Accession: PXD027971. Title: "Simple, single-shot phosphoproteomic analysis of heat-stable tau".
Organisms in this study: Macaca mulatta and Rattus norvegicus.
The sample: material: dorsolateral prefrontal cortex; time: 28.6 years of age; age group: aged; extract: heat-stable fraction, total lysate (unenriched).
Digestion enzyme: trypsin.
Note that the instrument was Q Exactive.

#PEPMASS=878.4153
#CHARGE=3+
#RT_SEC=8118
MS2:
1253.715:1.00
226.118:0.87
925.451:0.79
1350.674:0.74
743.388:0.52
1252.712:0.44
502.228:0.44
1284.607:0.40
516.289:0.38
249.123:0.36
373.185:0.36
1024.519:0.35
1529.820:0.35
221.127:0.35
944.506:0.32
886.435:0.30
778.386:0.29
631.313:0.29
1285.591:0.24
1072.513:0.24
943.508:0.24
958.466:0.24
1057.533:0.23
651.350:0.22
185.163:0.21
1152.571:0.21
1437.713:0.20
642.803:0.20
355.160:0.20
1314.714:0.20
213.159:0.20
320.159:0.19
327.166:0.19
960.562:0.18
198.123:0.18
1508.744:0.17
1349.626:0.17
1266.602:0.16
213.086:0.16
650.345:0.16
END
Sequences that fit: {"KLNECLQEVYEPDWPGRDEANK": "60%"}
Measured neutral mass: 2632.224 Da
Labelled peaks: y11(2+) (642.803); y8 (886.435); b8 (958.466); b9 (1057.533); y9 (1072.513); y11-H2O (1266.602); y11 (1284.607); b11 (1349.626)